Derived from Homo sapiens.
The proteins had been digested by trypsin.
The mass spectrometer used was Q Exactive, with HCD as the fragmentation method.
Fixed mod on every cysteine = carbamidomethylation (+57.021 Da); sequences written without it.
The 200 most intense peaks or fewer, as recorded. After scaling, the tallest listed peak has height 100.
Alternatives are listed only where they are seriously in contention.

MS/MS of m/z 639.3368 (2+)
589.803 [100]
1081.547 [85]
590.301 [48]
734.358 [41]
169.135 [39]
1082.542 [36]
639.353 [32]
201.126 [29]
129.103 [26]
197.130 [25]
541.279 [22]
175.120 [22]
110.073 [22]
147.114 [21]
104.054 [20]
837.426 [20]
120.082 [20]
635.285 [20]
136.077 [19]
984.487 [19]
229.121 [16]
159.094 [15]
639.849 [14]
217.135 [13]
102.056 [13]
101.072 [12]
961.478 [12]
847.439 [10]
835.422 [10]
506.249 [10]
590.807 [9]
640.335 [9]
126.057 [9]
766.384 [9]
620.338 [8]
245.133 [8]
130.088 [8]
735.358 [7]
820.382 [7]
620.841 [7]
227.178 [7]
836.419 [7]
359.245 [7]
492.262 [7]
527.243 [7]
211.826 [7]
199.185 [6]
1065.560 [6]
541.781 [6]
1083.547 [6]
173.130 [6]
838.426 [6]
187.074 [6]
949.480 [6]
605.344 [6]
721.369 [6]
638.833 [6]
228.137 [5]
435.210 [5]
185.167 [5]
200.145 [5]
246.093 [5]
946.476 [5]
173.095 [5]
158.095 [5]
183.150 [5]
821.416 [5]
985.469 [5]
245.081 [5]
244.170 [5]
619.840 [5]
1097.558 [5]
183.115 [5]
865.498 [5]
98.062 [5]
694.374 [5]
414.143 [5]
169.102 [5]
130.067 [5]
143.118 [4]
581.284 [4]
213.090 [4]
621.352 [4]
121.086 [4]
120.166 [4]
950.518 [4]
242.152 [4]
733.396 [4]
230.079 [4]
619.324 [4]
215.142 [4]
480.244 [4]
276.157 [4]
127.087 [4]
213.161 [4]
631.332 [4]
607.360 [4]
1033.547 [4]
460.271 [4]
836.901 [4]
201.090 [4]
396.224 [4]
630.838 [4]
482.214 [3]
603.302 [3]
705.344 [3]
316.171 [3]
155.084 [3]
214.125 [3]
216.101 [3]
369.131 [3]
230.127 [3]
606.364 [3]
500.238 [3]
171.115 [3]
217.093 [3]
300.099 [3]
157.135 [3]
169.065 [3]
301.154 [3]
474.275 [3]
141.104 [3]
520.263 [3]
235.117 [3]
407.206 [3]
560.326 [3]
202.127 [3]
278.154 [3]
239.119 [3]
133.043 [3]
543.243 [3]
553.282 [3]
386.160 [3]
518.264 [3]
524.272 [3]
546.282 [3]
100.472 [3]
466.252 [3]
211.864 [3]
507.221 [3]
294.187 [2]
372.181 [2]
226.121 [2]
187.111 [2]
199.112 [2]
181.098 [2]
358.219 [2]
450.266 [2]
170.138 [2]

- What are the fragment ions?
  175.120,y1
359.245,y3
474.275,y4
766.384,y6
837.426,y7
984.487,y8
1081.547,y9
541.279,y9(2+)
589.803,y10(2+)
197.130,b2
294.187,b3
158.095,y1-NH3
820.382,y7-NH3
581.284,y10-NH3(2+)
169.135,a2
316.171,int(PFA)
102.056,Imm-E
120.082,Imm-F
136.077,Imm-Y
121.086,Imm-F M+1
170.138,a2 M+1
541.781,y9(2+) M+1
590.301,y10(2+) M+1
590.807,y10(2+) M+2
838.426,y7 M+1
1082.542,y9 M+1
1083.547,y9 M+2

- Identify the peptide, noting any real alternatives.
  VPPFAYEDIAR [firm, 99%]

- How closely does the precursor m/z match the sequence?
  Calculation gives m/z 639.3299, hence an error of +10.8 ppm.

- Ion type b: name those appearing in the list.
  b2 and b3.